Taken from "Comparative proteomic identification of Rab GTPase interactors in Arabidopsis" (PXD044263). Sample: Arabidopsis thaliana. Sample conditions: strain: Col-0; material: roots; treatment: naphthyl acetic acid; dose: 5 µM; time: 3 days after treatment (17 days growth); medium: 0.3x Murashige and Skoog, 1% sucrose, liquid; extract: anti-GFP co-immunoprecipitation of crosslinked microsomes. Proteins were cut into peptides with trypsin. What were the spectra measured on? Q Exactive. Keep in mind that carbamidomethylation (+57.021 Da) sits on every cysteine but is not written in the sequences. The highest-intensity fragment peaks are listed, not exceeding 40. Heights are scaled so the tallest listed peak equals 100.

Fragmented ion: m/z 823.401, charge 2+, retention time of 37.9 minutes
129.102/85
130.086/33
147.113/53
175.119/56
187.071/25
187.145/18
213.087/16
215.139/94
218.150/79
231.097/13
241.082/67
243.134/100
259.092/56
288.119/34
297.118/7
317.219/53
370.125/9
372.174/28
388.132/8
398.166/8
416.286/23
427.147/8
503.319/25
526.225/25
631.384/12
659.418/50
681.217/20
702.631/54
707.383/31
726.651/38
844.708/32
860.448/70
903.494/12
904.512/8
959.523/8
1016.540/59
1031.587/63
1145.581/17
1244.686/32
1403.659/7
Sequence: IEEEEGVNDQSVVAK
Certainty: 99%
Modified residues: none
Molecular formula: C68H112N18O29
Matched intensity: 63%
Bonds covered: 12 of 14
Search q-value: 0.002
Precursor neutral mass: 1644.787 Da
Specificity: one end was not made by the enzyme
Order not shown by the fragments: I1-E2, N8-D9
Peak annotations: y1-H2O at 129.102, y1-NH3 at 130.086, y1 at 147.113, int. EG at 187.071, a2 at 215.139, y2 at 218.150, int. EE-CO at 231.097, int. EE-H2O at 241.082, b2 at 243.134, int. EE at 259.092, y3 at 317.219, b3 at 372.174, y4 at 416.286, y5 at 503.319, y6 at 631.384, y8 at 860.448, y9 at 959.523, y10 at 1016.540, y11 at 1145.581, y13 at 1403.659